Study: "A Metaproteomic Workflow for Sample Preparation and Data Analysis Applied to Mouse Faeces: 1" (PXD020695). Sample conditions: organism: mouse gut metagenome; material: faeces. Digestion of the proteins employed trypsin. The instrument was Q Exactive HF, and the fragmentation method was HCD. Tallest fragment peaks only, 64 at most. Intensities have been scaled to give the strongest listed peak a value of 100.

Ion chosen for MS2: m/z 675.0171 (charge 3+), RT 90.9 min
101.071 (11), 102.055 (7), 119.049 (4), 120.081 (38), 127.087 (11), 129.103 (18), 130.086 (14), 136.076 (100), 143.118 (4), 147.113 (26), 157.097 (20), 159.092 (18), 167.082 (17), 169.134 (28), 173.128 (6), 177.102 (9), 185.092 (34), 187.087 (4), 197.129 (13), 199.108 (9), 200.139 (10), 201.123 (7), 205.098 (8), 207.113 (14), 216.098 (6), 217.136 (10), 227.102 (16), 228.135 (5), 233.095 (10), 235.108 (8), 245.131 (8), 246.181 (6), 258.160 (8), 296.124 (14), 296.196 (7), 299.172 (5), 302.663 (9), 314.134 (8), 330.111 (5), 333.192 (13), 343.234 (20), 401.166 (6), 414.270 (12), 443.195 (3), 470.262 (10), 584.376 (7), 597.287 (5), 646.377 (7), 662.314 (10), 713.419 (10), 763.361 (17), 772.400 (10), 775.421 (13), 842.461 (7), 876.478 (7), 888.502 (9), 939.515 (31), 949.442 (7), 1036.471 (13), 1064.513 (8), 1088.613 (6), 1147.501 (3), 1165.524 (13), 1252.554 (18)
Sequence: LMGVSSFAQYPEEGIAPVK
Chance of being right: 99%
Theoretical neutral mass: 2022.0132 Da
Mass error: +8.0 ppm
Matched intensity: 41%
Bonds covered: 9 of 18
Residues whose order the peaks leave open: L1-M2, G3-Y10, G14-I15
Peak annotations:
mz,ion
101.071,imm(Q)
102.055,imm(E)
120.081,imm(F)
129.103,y1-H2O
130.086,y1-NH3
136.076,imm(Y)
147.113,y1
217.136,a2
245.131,b2
246.181,y2
343.234,y3
414.270,y4
470.262,y9(2+)
584.376,y6
597.287,internal-PEEGIA
713.419,y7
842.461,y8
939.515,y9